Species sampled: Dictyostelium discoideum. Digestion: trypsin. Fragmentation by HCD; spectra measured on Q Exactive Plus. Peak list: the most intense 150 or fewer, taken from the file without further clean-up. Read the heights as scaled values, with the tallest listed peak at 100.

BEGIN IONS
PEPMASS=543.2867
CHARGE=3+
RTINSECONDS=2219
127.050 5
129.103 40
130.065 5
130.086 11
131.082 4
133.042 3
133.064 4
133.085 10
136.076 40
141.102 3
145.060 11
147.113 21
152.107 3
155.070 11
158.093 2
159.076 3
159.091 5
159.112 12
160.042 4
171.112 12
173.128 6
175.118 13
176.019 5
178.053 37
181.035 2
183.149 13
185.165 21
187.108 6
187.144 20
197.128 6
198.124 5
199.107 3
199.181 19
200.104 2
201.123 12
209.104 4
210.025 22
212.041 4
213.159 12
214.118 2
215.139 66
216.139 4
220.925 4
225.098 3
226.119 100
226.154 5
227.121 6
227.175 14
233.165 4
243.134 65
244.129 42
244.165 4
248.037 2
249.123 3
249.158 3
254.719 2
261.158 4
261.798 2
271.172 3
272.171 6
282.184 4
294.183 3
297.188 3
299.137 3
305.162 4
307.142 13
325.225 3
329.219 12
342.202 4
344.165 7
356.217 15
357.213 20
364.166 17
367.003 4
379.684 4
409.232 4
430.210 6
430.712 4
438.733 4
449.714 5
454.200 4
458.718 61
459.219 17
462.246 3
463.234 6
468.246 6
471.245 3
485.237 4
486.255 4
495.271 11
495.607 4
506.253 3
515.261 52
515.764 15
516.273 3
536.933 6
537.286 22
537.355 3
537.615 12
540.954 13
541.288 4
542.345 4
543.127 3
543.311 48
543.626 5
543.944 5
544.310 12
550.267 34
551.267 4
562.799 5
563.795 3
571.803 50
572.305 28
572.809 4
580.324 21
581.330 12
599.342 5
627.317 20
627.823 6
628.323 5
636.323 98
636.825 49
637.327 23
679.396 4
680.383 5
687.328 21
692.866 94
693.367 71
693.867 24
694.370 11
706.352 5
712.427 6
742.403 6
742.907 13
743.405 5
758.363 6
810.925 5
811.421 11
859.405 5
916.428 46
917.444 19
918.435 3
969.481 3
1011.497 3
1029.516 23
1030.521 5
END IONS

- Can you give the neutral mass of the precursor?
  Take the m/z, subtract 1.00728, multiply what remains by 3, and you get 1626.838 Da.

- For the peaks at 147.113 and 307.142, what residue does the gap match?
  The difference is 160.029, which corresponds to cysteine (C) with carbamidomethylation, residue mass 160.031.

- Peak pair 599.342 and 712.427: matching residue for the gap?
  Here the gap is 113.085, a match for leucine or isoleucine (L/I) with its residue mass of 113.084.

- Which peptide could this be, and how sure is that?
  GSVLEILGTAHSVGC[Carbamidomethyl]K (confidence 99%)

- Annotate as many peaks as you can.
  b2-H2O 127.050, y1-H2O 129.103, y1-NH3 130.086, int. GT-CO 131.082, imm C(cam) 133.042, b2 145.060, y1 147.113, int. GT 159.076, int. SV-CO 159.112, int. LG 171.112, int. VL-CO 185.165, int. SV 187.108, int. IL-CO 199.181, int. AH 209.104, int. VL 213.159, int. LE-CO 215.139, a3 216.139, int. HS 225.098, b3-H2O 226.119, b3-H2O M+1 227.121, int. IL 227.175, int. LE 243.134, b3 244.129, y2 307.142, a4 329.219, int. VLE 342.202, y6++ 344.165, int. LEI 356.217, b4 357.213, y3 364.166, y7++ 379.684, y8++ 430.210, y8++ M+1 430.712, y9-H2O++ 449.714, y9++ 458.718, y9++ M+1 459.219, y13+++ 462.246, y4 463.234, b5-H2O 468.246, b5 486.255, y14+++ 495.271, y14+++ M+1 495.607, y10-H2O++ 506.253, y10++ 515.261, y10++ M+1 515.764, p-H2O+++ 537.286, y5 550.267, y5 M+1 551.267, y11-H2O++ 562.799, y11++ 571.803, y11++ M+1 572.305, y11++ M+2 572.809, b6 599.342, y12-H2O++ 627.317, y12-H2O++ M+1 627.823, y12-H2O++ M+2 628.323, y12++ 636.323, y12++ M+1 636.825, y12++ M+2 637.327, y6 687.328, y13++ 692.866, y13++ M+1 693.367, y13++ M+2 693.867, y13++ M+3 694.370, b7 712.427, y14++ 742.403, y7 758.363, y8 859.405, y9 916.428, y10-H2O 1011.497, y10 1029.516, y10 M+1 1030.521